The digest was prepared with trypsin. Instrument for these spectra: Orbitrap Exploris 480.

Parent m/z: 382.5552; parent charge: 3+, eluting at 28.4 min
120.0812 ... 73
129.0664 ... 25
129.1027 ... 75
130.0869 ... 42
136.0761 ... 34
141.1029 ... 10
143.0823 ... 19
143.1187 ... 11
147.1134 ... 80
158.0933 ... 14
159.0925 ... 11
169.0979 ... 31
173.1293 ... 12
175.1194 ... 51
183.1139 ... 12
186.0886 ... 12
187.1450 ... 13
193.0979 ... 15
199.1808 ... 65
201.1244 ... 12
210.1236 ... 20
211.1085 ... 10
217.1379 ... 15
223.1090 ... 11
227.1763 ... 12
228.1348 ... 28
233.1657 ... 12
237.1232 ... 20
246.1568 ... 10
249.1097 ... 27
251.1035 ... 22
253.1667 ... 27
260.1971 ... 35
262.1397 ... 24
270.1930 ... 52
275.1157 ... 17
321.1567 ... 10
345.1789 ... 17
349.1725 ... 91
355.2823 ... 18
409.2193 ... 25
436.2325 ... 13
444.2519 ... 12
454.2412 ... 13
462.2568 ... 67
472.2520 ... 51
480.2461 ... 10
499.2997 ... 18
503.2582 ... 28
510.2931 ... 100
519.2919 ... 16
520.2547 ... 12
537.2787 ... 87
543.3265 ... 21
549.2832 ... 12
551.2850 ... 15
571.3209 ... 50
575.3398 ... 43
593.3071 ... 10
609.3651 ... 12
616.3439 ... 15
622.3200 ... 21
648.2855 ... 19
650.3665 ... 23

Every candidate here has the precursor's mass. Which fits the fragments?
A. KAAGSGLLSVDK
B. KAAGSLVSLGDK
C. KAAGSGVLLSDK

C, KAAGSGVLLSDK. Matching b and y ions: 3 for A, 2 for B and 7 for C.

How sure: almost certain, 99%
What each peak is:
147.1134	y(1)
262.1397	y(2)
349.1725	y(3)
462.2568	y(4)
575.3398	y(5)
472.2520	b(6)
571.3209	b(7)
129.1027	y(1)-H2O
130.0869	y(1)-NH3
183.1139	b(2)-NH3
253.1667	b(3)-H2O
454.2412	b(6)-H2O
543.3265	a(7)